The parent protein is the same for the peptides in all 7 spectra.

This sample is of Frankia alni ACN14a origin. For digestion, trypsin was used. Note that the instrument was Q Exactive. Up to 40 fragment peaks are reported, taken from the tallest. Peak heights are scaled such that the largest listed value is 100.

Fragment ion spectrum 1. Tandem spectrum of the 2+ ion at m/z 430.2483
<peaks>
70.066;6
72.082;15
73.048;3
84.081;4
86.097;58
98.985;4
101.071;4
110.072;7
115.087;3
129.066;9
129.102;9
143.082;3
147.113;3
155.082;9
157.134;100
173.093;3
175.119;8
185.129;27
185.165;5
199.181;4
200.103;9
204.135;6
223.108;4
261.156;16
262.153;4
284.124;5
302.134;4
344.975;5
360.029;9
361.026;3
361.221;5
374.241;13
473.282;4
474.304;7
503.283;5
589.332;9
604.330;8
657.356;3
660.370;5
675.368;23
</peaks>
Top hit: AIATELGGK [secure, 99%]
Peak identities: 84.081 imm K-NH3 | 86.097 imm L/I | 129.102 y1-H2O | 147.113 y1 | 155.082 internal AT-H2O | 157.134 a2 | 173.093 internal AT | 185.129 b2 | 204.135 y2 | 261.156 y3 | 284.124 internal ATE-H2O | 302.134 internal ATE | 374.241 y4 | 503.283 y5 | 604.330 y6 | 657.356 y7-H2O | 675.368 y7
Further peaks fit a co-eluting peptide: AGAADLVSR, 2+, precursor 430.24. Ions: 129.066 b2 | 175.119 y1 | 200.103 b3 | 262.153 y2 | 361.221 y3 | 474.304 y4 | 589.332 y5 | 660.370 y6

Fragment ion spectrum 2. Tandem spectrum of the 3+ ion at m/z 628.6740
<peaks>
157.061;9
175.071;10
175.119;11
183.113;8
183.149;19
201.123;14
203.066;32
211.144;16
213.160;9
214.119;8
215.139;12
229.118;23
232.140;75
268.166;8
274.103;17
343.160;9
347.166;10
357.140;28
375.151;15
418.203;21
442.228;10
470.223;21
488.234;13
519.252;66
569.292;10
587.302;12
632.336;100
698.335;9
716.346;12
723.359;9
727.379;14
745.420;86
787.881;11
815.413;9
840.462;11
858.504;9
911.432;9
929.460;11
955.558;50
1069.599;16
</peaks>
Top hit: SDATLVEVNPLILTADGR [secure, 99%]
Peak identities: 175.071 a2 | 175.119 y1 | 183.149 internal PL-CO | 201.123 internal VE-CO | 203.066 b2 | 211.144 internal PL | 213.160 internal LV | 214.119 internal VN | 215.139 internal TL | 229.118 internal VE | 232.140 y2 | 274.103 b3 | 343.160 internal EVN | 347.166 y3 | 357.140 b4-H2O | 375.151 b4 | 418.203 y4 | 442.228 internal VEVN | 470.223 b5-H2O | 488.234 b5 | 519.252 y5 | 569.292 b6-H2O | 587.302 b6 | 632.336 y6 | 698.335 b7-H2O | 716.346 b7 | 745.420 y7 | 815.413 b8 | 858.504 y8 | 929.460 b9 | 955.558 y9 | 1069.599 y10

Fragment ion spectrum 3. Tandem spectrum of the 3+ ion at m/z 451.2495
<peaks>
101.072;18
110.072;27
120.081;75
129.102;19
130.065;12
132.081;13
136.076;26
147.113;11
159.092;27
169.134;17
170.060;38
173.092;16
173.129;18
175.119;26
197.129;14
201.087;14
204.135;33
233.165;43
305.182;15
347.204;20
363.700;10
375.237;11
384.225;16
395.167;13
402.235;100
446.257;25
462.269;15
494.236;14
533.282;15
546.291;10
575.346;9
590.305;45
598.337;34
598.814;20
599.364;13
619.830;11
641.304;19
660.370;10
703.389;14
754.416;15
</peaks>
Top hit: LFAEHGVPVPTGK [secure, 99%]
Peak identities: 110.072 imm H | 120.081 imm F | 129.102 y1-H2O | 147.113 y1 | 169.134 internal VP-CO | 173.092 internal AE-CO | 197.129 internal VP | 201.087 internal AE | 204.135 y2 | 233.165 a2 | 305.182 y3 | 384.225 y4-H2O | 395.167 internal AEHG | 402.235 y4 | 446.257 y9 2+ | 546.291 y11 2+ | 619.830 y12 2+

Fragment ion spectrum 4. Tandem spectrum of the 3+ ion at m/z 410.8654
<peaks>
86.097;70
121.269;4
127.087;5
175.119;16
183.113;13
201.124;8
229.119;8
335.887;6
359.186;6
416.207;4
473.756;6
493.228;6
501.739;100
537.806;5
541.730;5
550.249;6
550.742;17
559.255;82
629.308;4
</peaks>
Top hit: LDGNNAEEGRR [secure, 99%]
Peak identities: 86.097 imm L/I | 175.119 y1 | 201.124 a2 | 229.119 b2 | 359.186 y6 2+ | 416.207 y7 2+ | 493.228 y9-NH3 2+ | 501.739 y9 2+ | 550.249 y10-H2O 2+ | 550.742 y10-NH3 2+ | 559.255 y10 2+

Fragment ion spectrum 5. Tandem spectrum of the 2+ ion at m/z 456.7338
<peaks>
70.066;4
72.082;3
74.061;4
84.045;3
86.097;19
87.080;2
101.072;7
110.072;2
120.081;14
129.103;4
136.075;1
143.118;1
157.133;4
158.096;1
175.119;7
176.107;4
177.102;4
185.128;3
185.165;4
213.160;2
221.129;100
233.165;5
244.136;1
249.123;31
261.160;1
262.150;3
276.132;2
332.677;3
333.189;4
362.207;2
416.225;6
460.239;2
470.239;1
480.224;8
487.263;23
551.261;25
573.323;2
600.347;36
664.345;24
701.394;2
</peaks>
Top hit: TFLAM[Oxidation]ASR [secure, 99%]
Peak identities: 74.061 a1 | 86.097 imm L/I | 120.081 imm F | 157.133 internal LA-CO | 175.119 y1 | 185.128 internal LA | 221.129 a2 | 233.165 internal FL-CO | 244.136 y5-CH4SO 2+ | 249.123 b2 | 261.160 internal FL | 262.150 y2 | 276.132 y5 2+ | 332.677 y6 2+ | 333.189 y3 | 362.207 b3 | 416.225 y4-CH4SO | 480.224 y4 | 487.263 y5-CH4SO | 551.261 y5 | 600.347 y6-CH4SO | 664.345 y6

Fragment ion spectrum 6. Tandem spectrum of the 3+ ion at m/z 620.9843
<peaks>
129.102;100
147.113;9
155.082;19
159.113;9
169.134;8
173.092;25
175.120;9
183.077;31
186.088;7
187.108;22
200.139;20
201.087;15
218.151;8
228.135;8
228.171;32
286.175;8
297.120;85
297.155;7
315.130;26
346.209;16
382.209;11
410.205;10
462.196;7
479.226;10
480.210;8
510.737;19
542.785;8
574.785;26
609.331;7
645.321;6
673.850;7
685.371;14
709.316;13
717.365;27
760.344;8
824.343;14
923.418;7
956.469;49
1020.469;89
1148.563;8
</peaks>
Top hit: EANLSVVKPVDTM[Oxidation]DGAAK [secure, 99%]
Peak identities: 129.102 y1-H2O | 147.113 y1 | 159.113 internal SV-CO | 173.092 a2 | 183.077 b2-H2O | 186.088 internal AN | 187.108 internal SV | 200.139 y2-H2O | 201.087 b2 | 218.151 y2 | 228.135 internal NL | 228.171 internal VK | 286.175 internal SVV | 297.120 b3-H2O | 315.130 b3 | 346.209 y4 | 410.205 b4-H2O | 510.737 y10 2+ | 542.785 y11-CH4SO 2+ | 574.785 y11 2+ | 645.321 y7-CH4SO | 673.850 y13 2+ | 685.371 y14-CH4SO 2+ | 709.316 y7 | 717.365 y14 2+ | 760.344 y8-CH4SO | 824.343 y8 | 923.418 y9 | 956.469 y10-CH4SO | 1020.469 y10 | 1148.563 y11

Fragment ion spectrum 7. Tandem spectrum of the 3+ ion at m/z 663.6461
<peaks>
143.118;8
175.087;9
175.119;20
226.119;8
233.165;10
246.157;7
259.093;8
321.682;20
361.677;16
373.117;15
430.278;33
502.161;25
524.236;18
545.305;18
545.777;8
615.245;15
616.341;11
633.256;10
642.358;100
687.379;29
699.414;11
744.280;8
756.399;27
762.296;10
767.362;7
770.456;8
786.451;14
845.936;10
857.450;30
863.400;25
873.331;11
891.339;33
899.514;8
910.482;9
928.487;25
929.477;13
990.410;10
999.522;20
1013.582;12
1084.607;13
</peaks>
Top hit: EGGM[Oxidation]EIEEVAATNPDALAR [secure, 99%]
Peak identities: 175.119 y1 | 246.157 y2 | 259.093 internal EE | 321.682 y6 2+ | 373.117 b4-H2O | 430.278 y4 | 502.161 b5-H2O | 545.305 y5 | 615.245 b6-H2O | 633.256 b6 | 642.358 y6 | 756.399 y7 | 762.296 b7 | 857.450 y8 | 873.331 b8-H2O | 891.339 b8 | 910.482 y9-H2O | 928.487 y9 | 990.410 b9 | 999.522 y10

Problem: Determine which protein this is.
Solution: Succinate--CoA ligase [ADP-forming] subunit beta (sucC, Q0RRK0).

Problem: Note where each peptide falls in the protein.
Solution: LFAEHGVPVPTGK (28-40), AIATELGGK (50-58), TFLAMASR (129-136), EGGMEIEEVAATNPDALAR (137-155), SDATLVEVNPLILTADGR (200-217), LDGNNAEEGRR (364-374), EANLSVVKPVDTMDGAAK (378-395).

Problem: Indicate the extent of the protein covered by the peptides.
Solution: 96 of 405 residues; coverage 24%.